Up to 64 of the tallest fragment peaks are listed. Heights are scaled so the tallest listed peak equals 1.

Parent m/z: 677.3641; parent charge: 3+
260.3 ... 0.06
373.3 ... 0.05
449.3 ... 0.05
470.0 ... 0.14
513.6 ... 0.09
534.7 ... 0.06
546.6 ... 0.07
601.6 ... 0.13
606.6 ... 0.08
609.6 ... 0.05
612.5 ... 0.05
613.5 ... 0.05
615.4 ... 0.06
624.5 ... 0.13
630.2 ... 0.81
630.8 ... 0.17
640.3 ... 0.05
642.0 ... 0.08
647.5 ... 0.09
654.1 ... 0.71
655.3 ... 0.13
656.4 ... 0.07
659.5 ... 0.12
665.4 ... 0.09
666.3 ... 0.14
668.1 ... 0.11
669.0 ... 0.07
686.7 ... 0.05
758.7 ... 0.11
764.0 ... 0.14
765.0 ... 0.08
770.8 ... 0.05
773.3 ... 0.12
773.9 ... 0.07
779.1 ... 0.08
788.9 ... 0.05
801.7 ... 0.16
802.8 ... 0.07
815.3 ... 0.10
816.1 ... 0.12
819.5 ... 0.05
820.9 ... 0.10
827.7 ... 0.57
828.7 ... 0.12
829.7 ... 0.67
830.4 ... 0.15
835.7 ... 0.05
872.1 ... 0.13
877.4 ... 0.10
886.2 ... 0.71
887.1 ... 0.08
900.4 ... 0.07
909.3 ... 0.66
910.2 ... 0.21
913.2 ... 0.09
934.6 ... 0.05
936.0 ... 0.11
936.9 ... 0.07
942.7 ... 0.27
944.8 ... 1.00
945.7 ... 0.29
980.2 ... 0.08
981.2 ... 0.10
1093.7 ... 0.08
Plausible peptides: {"AAAYNRPFNSHDSLLILK": 0.99}
PTMs: none | Chemical formula: C92H144N26O26 | Mass error: -2.0 ppm | Intensity explained: 60% | Source protein: Uncharacterized protein (Tb11.01.2490, Q383K7) | Measured neutral mass: 2029.070 Da
Annotated peaks: y2 260.3, y3 373.3, y8 2+ 470.0, y9 2+ 513.6, b11 2+ 615.4, y16 3+ or b6-NH3 630.2, b6 647.5, y17 3+ 654.1, b14-H2O 2+ 764.0, b14 2+ 773.3, y7 801.7, y7 isotope 802.8, y14 2+ 827.7, b15 2+ 829.7, b16 2+ 886.2, y15 2+ 909.3, b17 2+ 942.7, y16 2+ 944.8, y17 2+ 980.2

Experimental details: The sample comes from Trypanosoma brucei brucei TREU927. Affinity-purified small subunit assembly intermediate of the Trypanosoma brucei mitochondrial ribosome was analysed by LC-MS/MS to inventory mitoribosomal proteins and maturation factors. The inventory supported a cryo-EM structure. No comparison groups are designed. Recorded for this sample: strain: TREU927; material: affinity-purified mitoribosomal small subunit assembly intermediate. Digestion: trypsin. Acquisition was done on LTQ Orbitrap Elite. Fragment masses are of low resolution, good to about 0.5 m/z.